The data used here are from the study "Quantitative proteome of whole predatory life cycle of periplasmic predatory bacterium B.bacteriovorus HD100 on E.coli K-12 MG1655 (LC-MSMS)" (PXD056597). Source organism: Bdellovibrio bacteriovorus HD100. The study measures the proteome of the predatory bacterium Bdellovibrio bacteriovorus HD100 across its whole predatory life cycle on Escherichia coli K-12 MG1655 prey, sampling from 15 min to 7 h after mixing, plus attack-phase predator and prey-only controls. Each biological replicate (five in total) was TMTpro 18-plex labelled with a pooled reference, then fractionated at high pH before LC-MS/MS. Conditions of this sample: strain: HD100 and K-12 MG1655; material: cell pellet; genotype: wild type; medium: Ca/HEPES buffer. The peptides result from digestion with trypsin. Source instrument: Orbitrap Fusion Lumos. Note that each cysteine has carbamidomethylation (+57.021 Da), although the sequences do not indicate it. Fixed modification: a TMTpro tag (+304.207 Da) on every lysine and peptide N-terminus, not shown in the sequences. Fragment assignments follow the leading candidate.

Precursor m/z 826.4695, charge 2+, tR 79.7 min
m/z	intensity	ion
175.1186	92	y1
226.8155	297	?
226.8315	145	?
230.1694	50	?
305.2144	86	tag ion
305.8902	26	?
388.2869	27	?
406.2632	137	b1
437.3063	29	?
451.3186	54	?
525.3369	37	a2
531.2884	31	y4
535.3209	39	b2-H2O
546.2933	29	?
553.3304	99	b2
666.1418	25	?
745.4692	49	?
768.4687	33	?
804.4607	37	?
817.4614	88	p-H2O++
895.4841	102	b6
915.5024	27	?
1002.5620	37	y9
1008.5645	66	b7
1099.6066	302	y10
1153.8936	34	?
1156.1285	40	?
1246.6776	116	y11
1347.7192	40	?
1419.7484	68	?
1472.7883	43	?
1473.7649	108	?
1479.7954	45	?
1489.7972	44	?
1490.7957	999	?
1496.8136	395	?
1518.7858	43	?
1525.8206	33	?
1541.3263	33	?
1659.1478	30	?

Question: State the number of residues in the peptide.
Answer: 12 residues long.

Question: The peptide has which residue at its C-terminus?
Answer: The residue is arginine (R).

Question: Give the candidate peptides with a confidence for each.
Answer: TFPSSAILNLER - 99%

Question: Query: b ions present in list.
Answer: b1, b2, b6 and b7.

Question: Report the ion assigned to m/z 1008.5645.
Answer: m/z 1008.5645, ion b7, the first 7 residues (TFPSSAI), charge 1+.

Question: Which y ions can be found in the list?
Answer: y1, y4, y9, y10 and y11.